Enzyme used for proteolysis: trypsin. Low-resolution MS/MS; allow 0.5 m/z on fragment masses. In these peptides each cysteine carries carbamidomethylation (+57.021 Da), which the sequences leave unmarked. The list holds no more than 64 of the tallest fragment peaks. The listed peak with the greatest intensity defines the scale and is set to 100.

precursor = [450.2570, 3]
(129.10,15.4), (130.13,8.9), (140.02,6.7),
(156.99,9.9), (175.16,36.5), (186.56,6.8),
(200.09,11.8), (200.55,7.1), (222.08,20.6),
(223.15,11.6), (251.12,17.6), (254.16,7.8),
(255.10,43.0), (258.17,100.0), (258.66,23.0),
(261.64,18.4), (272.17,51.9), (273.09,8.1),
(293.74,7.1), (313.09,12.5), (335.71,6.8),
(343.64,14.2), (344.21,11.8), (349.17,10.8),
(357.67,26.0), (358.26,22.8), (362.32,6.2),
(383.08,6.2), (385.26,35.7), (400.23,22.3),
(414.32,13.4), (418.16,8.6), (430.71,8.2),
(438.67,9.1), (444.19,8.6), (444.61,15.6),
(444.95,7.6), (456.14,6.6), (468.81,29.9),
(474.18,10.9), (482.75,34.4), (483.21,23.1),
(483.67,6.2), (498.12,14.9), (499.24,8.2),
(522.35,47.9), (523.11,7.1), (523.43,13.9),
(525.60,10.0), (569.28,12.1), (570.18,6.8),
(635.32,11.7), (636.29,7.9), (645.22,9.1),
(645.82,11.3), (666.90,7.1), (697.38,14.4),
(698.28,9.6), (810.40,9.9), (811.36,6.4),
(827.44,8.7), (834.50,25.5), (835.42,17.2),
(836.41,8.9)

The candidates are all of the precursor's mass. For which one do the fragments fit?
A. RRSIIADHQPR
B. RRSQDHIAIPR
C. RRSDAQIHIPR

The peptide is RRSDAQIHIPR (C). Ion matches (b and y): 10 for A, 10 for B and 18 for C.

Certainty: 99%
Explained peaks:
  175.16 y1 +R
  272.17 y2 +P
  385.26 y3 +I
  522.35 y4 +H
  261.64 y4 2+
  635.32 y5 +I
  834.50 y7 +AQ
  400.23 b3 +RRS
  200.55 b3 2+
  258.17 b4 2+ +D
  293.74 b5 2+ +A
  357.67 b6 2+ +Q
  827.44 b7 +I
  414.32 b7 2+
  482.75 b8 2+ +H
  254.16 y2-H2O
  129.10 a1
  255.10 y6 3+ or y2-NH3
  444.61 prec-H2O 3+
  835.42 y7 iso1